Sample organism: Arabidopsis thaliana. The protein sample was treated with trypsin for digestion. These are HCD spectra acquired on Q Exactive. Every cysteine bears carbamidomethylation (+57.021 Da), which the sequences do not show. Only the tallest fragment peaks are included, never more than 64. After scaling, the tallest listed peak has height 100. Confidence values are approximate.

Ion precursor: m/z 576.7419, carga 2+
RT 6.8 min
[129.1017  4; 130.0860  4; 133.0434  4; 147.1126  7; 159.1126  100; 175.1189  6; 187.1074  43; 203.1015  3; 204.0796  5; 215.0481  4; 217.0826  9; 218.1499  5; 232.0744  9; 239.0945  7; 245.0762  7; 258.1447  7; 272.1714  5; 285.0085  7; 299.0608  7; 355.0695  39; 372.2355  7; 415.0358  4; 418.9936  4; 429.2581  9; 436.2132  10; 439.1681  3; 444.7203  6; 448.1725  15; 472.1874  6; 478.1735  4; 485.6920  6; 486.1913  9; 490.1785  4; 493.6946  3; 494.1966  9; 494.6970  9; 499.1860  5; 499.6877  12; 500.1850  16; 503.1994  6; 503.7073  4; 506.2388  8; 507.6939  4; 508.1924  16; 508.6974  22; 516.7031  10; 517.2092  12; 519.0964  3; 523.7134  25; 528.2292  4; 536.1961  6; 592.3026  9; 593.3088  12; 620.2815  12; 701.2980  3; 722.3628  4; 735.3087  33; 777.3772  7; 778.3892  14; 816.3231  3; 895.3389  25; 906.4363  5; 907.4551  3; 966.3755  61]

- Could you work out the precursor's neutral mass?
  Applying (m/z − 1.00728) × 2 yields 1151.469 Da.

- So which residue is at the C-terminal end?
  K (lysine).

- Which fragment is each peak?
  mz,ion
147.1126,y1 +K
218.1499,y2 +A
506.2388,y4 +CQ
620.2815,y5 +N
735.3087,y6 +D
895.3389,y7 +C
448.1725,y7++
966.3755,y8 +A
187.1074,b2 +SV
258.1447,b3 +A
129.1017,y1-H2O
130.0860,y1-NH3
439.1681,y7-H2O++
159.1126,a2
204.0796,int AC-CO
232.0744,int AC
133.0434,Imm-C(cam)

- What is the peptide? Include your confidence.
  SVACDNCQAK, probability 0.99

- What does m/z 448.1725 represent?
  Peak at m/z 448.1725, assigned y7++: the last 7 residues (CDNCQAK), charge 2+.

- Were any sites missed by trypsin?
  Zero missed sites.

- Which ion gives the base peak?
  That peak, m/z 159.1126, is a2: the first 2 residues (SV), charge 1+, minus CO.

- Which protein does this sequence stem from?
  Uncharacterized protein (AXX17_At5g15360, A0A178UH48), residues 79 to 88; it is shared, with other genes numbering 1.